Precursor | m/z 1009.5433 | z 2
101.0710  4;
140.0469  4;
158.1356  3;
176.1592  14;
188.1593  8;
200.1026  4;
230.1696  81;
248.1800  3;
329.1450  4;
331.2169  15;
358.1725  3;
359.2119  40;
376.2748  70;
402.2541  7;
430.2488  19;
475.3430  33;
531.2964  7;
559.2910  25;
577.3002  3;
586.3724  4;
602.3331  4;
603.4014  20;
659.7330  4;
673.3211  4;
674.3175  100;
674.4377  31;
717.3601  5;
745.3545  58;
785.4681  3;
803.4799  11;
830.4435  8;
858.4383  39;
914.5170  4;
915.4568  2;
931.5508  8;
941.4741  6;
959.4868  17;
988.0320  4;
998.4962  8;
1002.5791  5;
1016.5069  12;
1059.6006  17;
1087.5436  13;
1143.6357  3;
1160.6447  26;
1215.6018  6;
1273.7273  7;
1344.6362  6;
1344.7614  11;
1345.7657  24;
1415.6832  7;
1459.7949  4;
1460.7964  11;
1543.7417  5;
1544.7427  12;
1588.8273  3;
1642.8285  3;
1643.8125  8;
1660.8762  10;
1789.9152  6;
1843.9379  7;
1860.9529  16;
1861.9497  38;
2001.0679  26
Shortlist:
1. [TMT6plex]-EAEDAITGAQEAQVK[TMT6plex] [high, 99%]
Molecular formula: C80[13C]8H146N20[15N]2O31
Mass error: -0.6 ppm
Intensity explained: 77%
Bonds covered: 14 of 14
Precursor neutral mass: 2017.072 Da
Order not fixed by the main ion series: none
Fragment assignments: imm(Q) 101.0710 | internal-AQ 200.1026 | whole tag 230.1696 | internal-AQE 329.1450 | a1 331.2169 | internal-TGAQ 358.1725 | b1 359.2119 | y1 376.2748 | a2 402.2541 | b2 430.2488 | y2 475.3430 | a3 531.2964 | b3 559.2910 | y3-NH3 586.3724 | y3 603.4014 | b4 674.3175 | y4 674.4377 | a5 717.3601 | b5 745.3545 | y5-H2O 785.4681 | y5 803.4799 | y14^2 830.4435 | b6 858.4383 | y6-NH3 914.5170 | b7-H2O 941.4741 | b7 959.4868 | b8-H2O 998.4962 | y7 1002.5791 | b8 1016.5069 | y8 1059.6006 | b9 1087.5436 | y9 1160.6447 | b10 1215.6018 | y10 1273.7273 | b11 1344.6362 | y11 1344.7614 | b12 1415.6832 | y12 1459.7949 | b13 1543.7417 | y13 1588.8273

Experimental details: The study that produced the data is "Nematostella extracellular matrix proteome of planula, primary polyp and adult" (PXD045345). The sample was prepared from Nematostella vectensis. enzyme=trypsin. MS/MS acquired on Q Exactive.